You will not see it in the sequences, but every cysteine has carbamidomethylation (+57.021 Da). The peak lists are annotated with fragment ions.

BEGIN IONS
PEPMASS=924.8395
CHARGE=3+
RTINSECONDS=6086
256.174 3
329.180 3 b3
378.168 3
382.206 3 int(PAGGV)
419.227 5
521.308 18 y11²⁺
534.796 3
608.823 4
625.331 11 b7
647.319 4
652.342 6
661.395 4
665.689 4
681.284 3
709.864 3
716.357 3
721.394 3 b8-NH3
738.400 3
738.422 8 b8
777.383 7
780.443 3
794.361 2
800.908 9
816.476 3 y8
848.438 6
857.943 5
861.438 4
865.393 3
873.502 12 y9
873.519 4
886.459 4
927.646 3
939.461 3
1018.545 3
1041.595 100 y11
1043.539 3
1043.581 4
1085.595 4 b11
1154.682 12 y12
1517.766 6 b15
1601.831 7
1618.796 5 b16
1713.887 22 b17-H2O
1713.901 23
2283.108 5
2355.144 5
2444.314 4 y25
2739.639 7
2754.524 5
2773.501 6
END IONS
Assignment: VQTPAGAIFTVMSDVTIPAGGVATIDIK [90%]
Formula: C124H206N30O39S | Calculated mass: 2771.4779 Da | Intensity explained: 57% | Bond coverage: 9 of 27 | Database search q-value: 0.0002

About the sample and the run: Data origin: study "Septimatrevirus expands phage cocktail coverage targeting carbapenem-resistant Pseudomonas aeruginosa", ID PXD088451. Enzyme used for proteolysis: trypsin. Data were collected on timsTOF HT.